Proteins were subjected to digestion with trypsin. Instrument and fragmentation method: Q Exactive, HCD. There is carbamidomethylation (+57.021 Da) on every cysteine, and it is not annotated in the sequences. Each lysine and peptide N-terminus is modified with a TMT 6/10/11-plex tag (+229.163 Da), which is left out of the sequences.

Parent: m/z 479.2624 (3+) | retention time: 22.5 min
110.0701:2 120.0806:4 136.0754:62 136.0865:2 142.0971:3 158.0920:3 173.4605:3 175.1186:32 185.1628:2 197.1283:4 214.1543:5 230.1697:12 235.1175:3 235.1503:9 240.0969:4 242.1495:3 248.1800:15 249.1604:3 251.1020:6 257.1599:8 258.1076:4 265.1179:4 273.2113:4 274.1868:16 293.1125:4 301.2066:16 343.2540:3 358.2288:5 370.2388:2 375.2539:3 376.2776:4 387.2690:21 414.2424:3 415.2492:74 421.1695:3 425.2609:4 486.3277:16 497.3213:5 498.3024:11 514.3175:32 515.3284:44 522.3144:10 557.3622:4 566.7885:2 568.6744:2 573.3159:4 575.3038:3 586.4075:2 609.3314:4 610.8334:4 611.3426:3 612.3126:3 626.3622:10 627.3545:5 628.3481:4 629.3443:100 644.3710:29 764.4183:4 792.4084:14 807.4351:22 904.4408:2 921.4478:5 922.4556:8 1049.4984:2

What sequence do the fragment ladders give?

A precursor at m/z 479.2624 with charge 3+ means a neutral mass of 1434.765 Da.

y-ion ladder, read starting at the C-terminus, from H2O plus a proton (19.018):
y1 175.1186: +156.1008 = R
y2 274.1868: +99.0682 = V
y3 387.2690: +113.0822 = L/I
y4 515.3284: +128.0594 = Q
y5 644.3710: +129.0426 = E
y6 807.4351: +163.0641 = Y
y7 922.4556: +115.0205 = D
Remaining mass between the last y ion and MH+: 513.32 = possibly Q + R, after taking off the terminal +229.16 (order not shown)

b series, N-terminal end first, starting from the mass of a proton (1.007):
b1 301.2066: +300.1993 = A with the terminal +229.16
b2 415.2492: +114.0426 = N
b3 514.3175: +99.0683 = V
b4 629.3443: +115.0268 = D
b5 792.4084: +163.0641 = Y
b6 921.4478: +129.0394 = E
b7 1049.4984: +128.0506 = Q
Beyond the last b ion, up to the whole peptide (MH+, less water): 368.26 = a gap, left open

The peptide ANVDYEQIVR is the match, with a theoretical mass of 1434.767 Da. Caveat: nothing in these steps tells L from I.

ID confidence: 99%
Peaks accounted for: imm. Y = 136.08, y1-NH3 = 158.09, y1 = 175.12, int QI-CO = 214.15, intact tag = 230.17, int EQ-H2O = 240.10, int QI = 242.15, y2-NH3 = 257.16, int EQ = 258.11, int YE-CO = 265.12, a1 = 273.21, y2 = 274.19, int YE = 293.11, b1 = 301.21, y3 = 387.27, b2 = 415.25, int YEQ = 421.17, a3 = 486.33, y4-H2O = 497.32, y4-NH3 = 498.30, b3 = 514.32, y4 = 515.33, b4-NH3 = 612.31, y5-H2O = 626.36, b4 = 629.34, y5 = 644.37, b5 = 792.41, y6 = 807.44, b6 = 921.45, y7 = 922.46, b7 = 1049.50